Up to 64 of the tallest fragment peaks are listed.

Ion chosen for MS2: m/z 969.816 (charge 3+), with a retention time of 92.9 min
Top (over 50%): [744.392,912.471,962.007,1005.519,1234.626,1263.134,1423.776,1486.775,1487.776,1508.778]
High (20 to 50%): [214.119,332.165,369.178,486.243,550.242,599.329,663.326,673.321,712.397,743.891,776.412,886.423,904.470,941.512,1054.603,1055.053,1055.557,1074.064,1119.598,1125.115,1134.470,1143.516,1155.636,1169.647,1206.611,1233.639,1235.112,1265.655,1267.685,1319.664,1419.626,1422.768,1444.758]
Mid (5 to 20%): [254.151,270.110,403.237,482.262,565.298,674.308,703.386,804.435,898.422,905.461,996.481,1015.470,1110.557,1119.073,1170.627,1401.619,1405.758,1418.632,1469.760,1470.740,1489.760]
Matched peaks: 804.44: y8; 1054.60: y10 +HL; 1155.64: y11 +T; 1405.76: y13 +HL; 703.39: y13^2+; 962.01: y18^2+; 1005.52: y19^2+ +S; 1055.05: y20^2+ +V; 1119.07: y21^2+ +Q; 1234.63: y23^2+ +GC(+71.04); 1263.13: y24^2+ +G; 1319.66: y25^2+ +L; 912.47: y26^3+ +P; 270.11: b3 +GDP; 898.42: b9; 904.47: y17-H2O^2+; 1110.56: y21-NH3^2+; 1055.56: y20^2+ isotope
Possible identities:
1) GDPLGGC(+71.04)QVSPEGYAHLTHLLMGLASGR - 40%
Precursor neutral mass: 2906.426 Da

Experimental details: The sample was prepared from Homo sapiens. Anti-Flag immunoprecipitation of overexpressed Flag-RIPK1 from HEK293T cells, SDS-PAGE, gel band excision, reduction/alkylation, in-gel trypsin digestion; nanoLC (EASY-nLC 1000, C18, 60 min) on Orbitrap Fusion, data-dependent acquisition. Conditions of this sample: strain: HEK293T; material: cells; genotype: overexpression of Flag-tagged human RIPK1; treatment: anti-Flag pull-down of Flag-RIPK1; extract: anti-Flag immunoprecipitate, in-gel tryptic digest. The protease here was trypsin. Acquisition: HCD on Orbitrap Fusion.